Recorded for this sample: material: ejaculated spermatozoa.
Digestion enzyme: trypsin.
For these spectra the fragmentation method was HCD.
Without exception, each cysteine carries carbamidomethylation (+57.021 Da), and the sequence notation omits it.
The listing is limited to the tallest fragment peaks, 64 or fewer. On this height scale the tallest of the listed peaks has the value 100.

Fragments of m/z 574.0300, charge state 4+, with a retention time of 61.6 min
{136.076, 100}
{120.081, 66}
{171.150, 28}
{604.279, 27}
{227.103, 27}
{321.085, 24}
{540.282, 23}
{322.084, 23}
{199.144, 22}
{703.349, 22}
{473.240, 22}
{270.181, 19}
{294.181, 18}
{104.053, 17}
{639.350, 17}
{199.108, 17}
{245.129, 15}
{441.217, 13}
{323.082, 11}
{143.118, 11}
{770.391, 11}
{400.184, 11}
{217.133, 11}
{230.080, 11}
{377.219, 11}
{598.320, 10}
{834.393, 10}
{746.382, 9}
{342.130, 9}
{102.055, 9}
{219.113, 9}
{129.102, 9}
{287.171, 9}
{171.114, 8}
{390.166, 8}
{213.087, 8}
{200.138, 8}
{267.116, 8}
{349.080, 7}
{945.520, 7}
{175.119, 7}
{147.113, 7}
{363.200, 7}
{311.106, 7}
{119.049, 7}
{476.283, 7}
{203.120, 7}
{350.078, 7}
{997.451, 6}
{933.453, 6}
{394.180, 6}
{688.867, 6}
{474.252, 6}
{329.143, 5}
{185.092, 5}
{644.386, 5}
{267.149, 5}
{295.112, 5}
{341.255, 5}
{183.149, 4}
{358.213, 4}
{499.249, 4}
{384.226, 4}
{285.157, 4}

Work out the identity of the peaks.
y1: 147.113
y2: 294.181
y3: 441.217
y4: 604.279
y5: 703.349
y6: 834.393
y7: 997.451
b2: 199.144
b3: 270.181
b6: 598.320
y1-18: 129.102
y3-64: 377.219
y4-64: 540.282
y5-64: 639.350
y6-64: 770.391
y7-64: 933.453
a2: 171.150
int(VA-28): 143.118
int(VA): 171.114
int(DP-28): 185.092
int(PE-28): 199.108
int(DP): 213.087
int(PF-28): 217.133
int(PE): 227.103
int(PF): 245.129
int(YM-28): 267.116
int(AVN): 285.157
int(YM): 295.112
int(YM[+15.9949]): 311.106
int(VND): 329.143
int(DPE): 342.130
int(PFI): 358.213
int(VAVN): 384.226
int(PEY): 390.166
int(YMV): 394.180
int(AVND): 400.184
int(DPFI): 473.240
imm. E: 102.055
imm. M: 104.053
imm. F: 120.081
imm. Y: 136.076

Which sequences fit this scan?
1) VVAVNDPFIDPEYMVYM[+15.9949]FK 99%